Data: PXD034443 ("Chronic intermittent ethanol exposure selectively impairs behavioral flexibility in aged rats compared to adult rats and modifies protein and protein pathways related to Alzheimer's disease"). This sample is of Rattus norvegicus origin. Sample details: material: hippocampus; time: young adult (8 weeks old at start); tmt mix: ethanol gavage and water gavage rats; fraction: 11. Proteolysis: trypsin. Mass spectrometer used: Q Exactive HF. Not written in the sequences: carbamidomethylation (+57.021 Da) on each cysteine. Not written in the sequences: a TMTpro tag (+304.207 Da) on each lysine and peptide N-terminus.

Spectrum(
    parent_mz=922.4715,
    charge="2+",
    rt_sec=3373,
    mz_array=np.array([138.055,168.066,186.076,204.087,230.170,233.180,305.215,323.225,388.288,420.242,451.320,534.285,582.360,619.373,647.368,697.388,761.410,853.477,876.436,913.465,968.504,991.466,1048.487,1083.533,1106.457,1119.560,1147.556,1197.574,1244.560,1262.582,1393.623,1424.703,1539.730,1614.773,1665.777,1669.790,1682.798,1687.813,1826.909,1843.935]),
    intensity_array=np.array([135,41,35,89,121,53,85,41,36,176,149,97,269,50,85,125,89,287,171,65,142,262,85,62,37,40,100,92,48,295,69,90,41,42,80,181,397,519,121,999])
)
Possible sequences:
* DNLNDDGVDMK | 99%
Modified residues: only the fixed ones
Molecular formula: C64[13C]14H128N16[15N]4O28S
Calculated mass: 1842.9279 Da
Precursor mass error: +0.3 ppm
Explained intensity: 66%
Source protein: Tyrosine-protein kinase Lyn (Lyn, Q07014)
Position in protein: 10-20
Measured neutral mass: 1842.928 Da
Annotation: {"451.32": "y1", "582.36": "y2", "697.39": "y3", "853.48": "y5", "968.50": "y6", "1083.53": "y7", "1197.57": "y8", "1424.70": "y10", "420.24": "b1", "534.29": "b2", "647.37": "b3", "761.41": "b4", "876.44": "b5", "991.47": "b6", "1048.49": "b7", "1147.56": "b8", "1262.58": "b9", "1393.62": "b10", "619.37": "a3", "1119.56": "a8", "913.47": "parent-H2O^2+", "1843.94": "parent", "305.22": "intact tag"}